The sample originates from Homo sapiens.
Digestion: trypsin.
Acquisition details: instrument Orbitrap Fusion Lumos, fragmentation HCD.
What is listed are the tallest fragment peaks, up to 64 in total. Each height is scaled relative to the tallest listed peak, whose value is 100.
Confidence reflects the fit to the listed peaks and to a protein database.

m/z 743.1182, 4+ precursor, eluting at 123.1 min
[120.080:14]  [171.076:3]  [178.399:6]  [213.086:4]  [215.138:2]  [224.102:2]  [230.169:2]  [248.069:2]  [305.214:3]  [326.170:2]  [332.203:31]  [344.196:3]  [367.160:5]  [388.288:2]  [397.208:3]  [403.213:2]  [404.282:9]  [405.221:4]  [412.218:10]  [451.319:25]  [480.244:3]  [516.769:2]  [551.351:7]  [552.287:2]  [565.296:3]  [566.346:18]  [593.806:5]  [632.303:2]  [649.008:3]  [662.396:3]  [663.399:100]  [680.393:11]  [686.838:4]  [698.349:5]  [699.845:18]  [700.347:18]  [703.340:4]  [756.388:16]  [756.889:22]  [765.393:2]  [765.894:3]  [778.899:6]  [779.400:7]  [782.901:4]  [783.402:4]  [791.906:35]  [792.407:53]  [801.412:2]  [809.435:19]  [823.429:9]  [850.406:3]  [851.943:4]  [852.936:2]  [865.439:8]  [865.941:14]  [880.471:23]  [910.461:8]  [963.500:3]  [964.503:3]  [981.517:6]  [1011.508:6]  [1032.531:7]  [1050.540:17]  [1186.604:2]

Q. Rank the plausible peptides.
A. {"[+304.2071]-VFEEATS[+79.9663]PGPDLAFLTSC[+57.0215]PDK[+304.2071]": "high"}

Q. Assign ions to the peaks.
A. 120.080 (imm(F)), 213.086 (int PD), 215.138 (int LT), 248.069 (int SC[+57.0215]), 305.214 (tag ion), 326.170 (int PDL), 332.203 (y3++), 367.160 (int PGPD), 397.208 (int PDLA), 403.213 (y4-H2O++), 404.282 (b1), 412.218 (y4++), 451.319 (y1), 480.244 (int PGPDL), 551.351 (b2), 566.346 (y2), 663.399 (y3), 680.393 (b3), 809.435 (b4), 823.429 (y4), 880.471 (b5), 910.461 (y5), 981.517 (b6), 1011.508 (y6), 1050.540 (b7-H3PO4)

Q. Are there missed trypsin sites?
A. None were missed.

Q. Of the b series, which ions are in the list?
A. b1, b2, b3, b4, b5 and b6.